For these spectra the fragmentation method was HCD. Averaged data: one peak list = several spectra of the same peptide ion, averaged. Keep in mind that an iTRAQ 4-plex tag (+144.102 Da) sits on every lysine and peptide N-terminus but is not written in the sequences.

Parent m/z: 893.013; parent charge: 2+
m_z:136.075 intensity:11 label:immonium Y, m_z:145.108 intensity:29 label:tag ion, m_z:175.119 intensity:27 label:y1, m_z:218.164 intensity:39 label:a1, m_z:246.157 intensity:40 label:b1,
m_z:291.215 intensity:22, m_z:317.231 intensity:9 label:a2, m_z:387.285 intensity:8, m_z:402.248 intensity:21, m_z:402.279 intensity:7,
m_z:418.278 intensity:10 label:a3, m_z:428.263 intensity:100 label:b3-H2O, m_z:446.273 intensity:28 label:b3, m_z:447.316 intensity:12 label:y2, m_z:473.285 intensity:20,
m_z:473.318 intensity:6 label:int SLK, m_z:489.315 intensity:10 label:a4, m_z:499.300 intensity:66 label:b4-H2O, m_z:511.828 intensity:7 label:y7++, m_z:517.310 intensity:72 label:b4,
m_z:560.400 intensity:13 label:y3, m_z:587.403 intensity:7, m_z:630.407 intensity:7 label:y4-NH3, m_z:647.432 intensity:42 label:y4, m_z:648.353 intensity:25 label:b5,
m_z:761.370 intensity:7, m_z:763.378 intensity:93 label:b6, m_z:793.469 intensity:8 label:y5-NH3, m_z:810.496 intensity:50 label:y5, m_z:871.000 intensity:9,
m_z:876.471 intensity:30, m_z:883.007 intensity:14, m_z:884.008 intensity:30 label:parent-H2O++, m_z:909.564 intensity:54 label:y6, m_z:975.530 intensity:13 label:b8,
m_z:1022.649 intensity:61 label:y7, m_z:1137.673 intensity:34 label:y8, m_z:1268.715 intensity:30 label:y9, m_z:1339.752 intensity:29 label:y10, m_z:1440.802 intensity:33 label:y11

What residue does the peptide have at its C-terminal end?
Residue: arginine (R).

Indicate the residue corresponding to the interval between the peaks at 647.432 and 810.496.
Peak-to-peak difference 163.064; matches tyrosine (Y), residue mass 163.063.

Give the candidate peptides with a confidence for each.
1) TVTAMDIVYSLKR, confident, 99%

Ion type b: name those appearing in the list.
b1, b3, b4, b5, b6 and b8.

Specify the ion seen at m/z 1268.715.
m/z 1268.715 is due to y9, that is, the last 9 residues (MDIVYSLKR), charge 1+.

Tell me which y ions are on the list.
y1, y2, y3, y4, y5, y6, y7, y8, y9, y10 and y11.